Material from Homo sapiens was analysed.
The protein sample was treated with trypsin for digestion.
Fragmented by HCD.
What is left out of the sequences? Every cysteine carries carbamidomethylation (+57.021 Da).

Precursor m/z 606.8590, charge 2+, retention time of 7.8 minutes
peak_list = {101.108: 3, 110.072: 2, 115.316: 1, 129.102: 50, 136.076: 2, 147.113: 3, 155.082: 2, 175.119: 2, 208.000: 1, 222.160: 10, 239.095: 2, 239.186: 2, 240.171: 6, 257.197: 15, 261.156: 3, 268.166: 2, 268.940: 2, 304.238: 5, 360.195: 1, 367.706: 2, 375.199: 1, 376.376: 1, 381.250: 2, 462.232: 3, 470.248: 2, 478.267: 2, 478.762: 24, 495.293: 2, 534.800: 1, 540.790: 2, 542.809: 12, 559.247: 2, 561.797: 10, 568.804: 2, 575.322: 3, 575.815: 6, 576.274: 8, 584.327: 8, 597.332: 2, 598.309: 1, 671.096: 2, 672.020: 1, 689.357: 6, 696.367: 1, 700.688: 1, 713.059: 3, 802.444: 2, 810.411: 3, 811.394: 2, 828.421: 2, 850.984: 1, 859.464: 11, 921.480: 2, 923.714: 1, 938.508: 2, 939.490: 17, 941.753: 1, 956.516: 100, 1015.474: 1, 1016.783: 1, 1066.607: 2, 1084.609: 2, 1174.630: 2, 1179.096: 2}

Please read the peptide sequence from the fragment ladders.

The precursor appears at m/z 606.8590 with charge 2+; its neutral mass is 1211.703 Da.

Starting from water plus a proton (19.018), the y series reads from the C-terminus:
y1 147.113: +128.095 = K
y2 261.156: +114.043 = N
y3 375.199: +114.043 = N
y4 462.232: +87.033 = S
y5 576.274: +114.042 = N
y6 689.357: +113.083 = L/I
y7 802.444: +113.087 = L/I
y8 859.464: +57.020 = G
y9 956.516: +97.052 = P
y10 1084.609: +128.093 = K
Delta mass, final y ion to intact peptide (MH+): 128.10 = K

b-ion series, N-terminus onward, starting at 1.007 (a proton):
b2 257.197: +256.190 = a mass that would fit K + K
b 1066.607: +809.410 = an unread stretch
From the final b ion to the whole peptide (MH+ minus water): 128.09 = K

This spectrum was matched to KKPGLLNSNNK, which has a computed mass of 1211.699 Da. The masses do not tell L from I, so that choice is not read from the ladders.

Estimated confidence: 0.99
Peak labels: y_1 147.113, y_2 261.156, y_3 375.199, y_4 462.232, y_5 576.274, y_6 689.357, y_7 802.444, y_8 859.464, y_9 956.516, y_9^2+ 478.762, y_10 1084.609, y_10^2+ 542.809, b_2 257.197, b_10 1066.607, y_1-H2O 129.102, y_5-NH3 559.247, y_9-H2O 938.508, y_9-NH3 939.490, y_9-NH3^2+ 470.248, b_2-H2O 239.186, b_2-NH3 240.171, a_1 101.108, int. PG 155.082, int. PGL 268.166, int. PGLL 381.250, int. PGLLN 495.293